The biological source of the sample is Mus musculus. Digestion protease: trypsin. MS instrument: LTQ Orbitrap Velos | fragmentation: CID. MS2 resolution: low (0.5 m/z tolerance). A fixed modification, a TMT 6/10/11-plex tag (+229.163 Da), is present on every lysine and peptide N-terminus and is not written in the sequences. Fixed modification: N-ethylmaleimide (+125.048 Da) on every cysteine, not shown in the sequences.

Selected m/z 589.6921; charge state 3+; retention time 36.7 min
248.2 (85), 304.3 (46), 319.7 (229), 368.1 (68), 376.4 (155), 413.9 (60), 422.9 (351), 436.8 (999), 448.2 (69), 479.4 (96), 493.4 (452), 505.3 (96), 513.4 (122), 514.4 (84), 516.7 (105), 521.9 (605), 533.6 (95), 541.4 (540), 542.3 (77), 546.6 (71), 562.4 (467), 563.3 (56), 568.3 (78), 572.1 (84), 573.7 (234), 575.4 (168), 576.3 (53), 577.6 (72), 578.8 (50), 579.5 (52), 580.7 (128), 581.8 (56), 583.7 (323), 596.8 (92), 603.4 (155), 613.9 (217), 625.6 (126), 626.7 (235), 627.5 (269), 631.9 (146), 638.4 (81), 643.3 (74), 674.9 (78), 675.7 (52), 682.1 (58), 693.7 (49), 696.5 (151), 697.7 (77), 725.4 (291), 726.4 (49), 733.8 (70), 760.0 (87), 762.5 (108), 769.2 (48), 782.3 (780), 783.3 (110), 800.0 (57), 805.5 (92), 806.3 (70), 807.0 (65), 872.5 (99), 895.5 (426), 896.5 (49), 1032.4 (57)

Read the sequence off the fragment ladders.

With m/z 589.6921 and charge 3+, the precursor has a neutral mass of 1766.054 Da.

y fragments, read from the C-terminus, starting with one water and one proton (19.018):
y1 376.4: +357.4 = K(+229.16)
y2 505.3: +128.9 = E
y3 562.4: +57.1 = G
y4 725.4: +163.0 = Y
y5 782.3: +56.9 = G
y6 895.5: +113.2 = L/I
y7 1032.4: +136.9 = H
MH+ minus the last y ion: 734.7 = an unread stretch

b ladder (N-terminus first), start = proton (1.007):
b ion 541.4: +540.4 = an unread stretch
b ion 638.4: +97.0 = P
b ion 872.5: +234.1 = a gap (could be A + Y, or F + S, or H + P, or M(+15.99) + S, in either order)

Joining the ladders at b 638.4 and y 1032.4: 97.3 = P

Together the steps give [gap 540.4]PPHLGYGEK, with each open stretch written as its mass. L is written for L/I.

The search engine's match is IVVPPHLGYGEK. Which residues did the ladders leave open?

540.4: (+229.16)-IVV, 540.384 by calculation
Whole peptide: calculated 1766.050 Da, measured 1766.054.

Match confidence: 0.99
Interpreted peaks:
y1 +K 376.4
y2 +E 505.3
y3 +G 562.4
y4 +Y 725.4
y5 +G 782.3
y6 +L 895.5
y6++ 448.2
y7 +H 1032.4
y7++ 516.7
y9++ +PP 613.9
b3 +IVV 541.4
b4 +P 638.4
b4++ 319.7
b6 +PH 872.5
b6++ 436.8
b7++ +L 493.4
b8++ +G 521.9
b9++ +Y 603.4
b10++ +G 631.9
b11++ +E 696.5
a3 513.4
precursor-H2O+++ 583.7
b3 isotope 542.3
y3 isotope 563.3
y4 isotope 726.4
y5 isotope 783.3
y6 isotope 896.5